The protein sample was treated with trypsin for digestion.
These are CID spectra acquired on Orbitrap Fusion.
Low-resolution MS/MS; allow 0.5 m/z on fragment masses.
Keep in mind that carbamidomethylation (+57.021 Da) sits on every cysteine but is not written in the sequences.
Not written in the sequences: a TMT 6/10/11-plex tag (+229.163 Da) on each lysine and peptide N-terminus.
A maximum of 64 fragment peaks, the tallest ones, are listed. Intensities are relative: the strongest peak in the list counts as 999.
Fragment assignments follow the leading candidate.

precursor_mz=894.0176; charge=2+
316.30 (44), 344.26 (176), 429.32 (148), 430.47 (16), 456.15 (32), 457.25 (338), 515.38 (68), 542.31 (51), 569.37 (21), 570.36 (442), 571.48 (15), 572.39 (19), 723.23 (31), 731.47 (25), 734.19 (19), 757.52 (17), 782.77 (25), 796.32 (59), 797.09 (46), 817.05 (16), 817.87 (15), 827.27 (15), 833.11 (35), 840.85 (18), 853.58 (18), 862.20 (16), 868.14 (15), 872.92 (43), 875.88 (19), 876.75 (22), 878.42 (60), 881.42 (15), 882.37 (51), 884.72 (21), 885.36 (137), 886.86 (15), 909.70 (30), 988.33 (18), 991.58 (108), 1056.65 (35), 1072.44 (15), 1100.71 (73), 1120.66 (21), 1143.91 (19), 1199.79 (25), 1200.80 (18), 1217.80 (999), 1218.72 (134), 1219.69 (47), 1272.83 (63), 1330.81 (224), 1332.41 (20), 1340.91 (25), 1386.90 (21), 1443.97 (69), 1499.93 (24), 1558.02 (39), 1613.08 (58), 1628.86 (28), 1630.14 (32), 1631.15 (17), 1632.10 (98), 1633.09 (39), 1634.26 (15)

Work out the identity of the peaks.
515.38 [y4], 731.47 [y6], 878.42 [y7], 991.58 [y8], 1120.66 [y9], 1217.80 [y10], 1330.81 [y11], 1443.97 [y12], 344.26 [b1], 457.25 [b2], 570.36 [b3], 909.70 [b6], 1056.65 [b7], 1272.83 [b9], 1386.90 [b10], 1499.93 [b11], 1613.08 [b12], 1199.79 [y10-H2O], 316.30 [a1], 429.32 [a2], 542.31 [a3], 885.36 [precursor-H2O++], 571.48 [b3 M+1], 1218.72 [y10 M+1]

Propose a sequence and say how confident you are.
1) NIIPEIFSENIIR: 99%

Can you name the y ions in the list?
y4, y6, y7, y8, y9, y10, y11 and y12.

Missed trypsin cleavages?
Zero missed sites.

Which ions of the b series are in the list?
b1, b2, b3, b6, b7, b9, b10, b11 and b12.